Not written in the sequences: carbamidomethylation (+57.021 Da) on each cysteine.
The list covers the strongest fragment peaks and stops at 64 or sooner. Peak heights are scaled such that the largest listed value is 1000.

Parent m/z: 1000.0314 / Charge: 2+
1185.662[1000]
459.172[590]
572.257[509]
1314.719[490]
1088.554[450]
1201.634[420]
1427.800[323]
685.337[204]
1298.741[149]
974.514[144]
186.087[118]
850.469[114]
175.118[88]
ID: DDIDIILINQNIAEMIR (confidence 0.90)
Modifications: none | Molecular formula: C86H147N23O29S | Theoretical neutral mass: 1998.0456 Da | Mass error: +1.3 ppm | Cleavages seen: 7 of 16 | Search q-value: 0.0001 | From protein: V-type proton ATPase subunit F (NEZAVI_LOCUS10823, A0A9P0HHI2) | Protein positions: 63-79 | Taxon: Nezara viridula | Observed mass: 1998.048 Da | Order taken from the database: D1-D4, Q10-I16
Interpreted peaks:
* 175.118 = y1
* 459.172 = b4
* 572.257 = b5
* 685.337 = b6
* 974.514 = y8
* 1088.554 = y9
* 1201.634 = y10
* 1314.719 = y11
* 1427.800 = y12

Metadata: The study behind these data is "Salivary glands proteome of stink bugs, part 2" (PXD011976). Organism(s): Nezara viridula. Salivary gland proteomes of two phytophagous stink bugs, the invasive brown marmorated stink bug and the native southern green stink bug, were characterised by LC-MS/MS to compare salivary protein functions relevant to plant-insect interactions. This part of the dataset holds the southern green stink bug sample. The sample: material: salivary glands; sex and stage: mature female; extract: soluble protein extract, trypsin digest. Peptides were generated by digestion with trypsin. Instrument: Q Exactive Plus.